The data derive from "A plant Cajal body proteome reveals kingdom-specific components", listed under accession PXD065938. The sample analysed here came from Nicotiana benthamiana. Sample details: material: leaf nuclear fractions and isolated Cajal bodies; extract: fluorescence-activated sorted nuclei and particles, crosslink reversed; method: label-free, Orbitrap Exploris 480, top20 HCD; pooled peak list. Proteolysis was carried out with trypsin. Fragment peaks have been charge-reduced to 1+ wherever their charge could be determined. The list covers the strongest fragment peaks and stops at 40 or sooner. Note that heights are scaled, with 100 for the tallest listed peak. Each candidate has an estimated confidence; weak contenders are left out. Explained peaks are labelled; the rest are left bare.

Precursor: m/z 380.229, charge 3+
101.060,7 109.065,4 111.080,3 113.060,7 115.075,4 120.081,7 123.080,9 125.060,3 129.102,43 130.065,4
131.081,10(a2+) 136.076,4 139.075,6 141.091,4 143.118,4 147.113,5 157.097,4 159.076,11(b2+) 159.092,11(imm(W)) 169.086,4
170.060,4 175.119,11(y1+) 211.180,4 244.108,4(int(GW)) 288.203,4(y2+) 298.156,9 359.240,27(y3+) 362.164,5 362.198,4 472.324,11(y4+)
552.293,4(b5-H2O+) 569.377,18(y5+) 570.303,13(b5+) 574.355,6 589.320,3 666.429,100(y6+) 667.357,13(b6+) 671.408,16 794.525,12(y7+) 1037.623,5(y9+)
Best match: TGWKPPLAIR 0.99
Elemental formula: C54H87N15O12 | Intensity explained: 59% | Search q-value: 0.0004 | Residues whose order the peaks leave open: none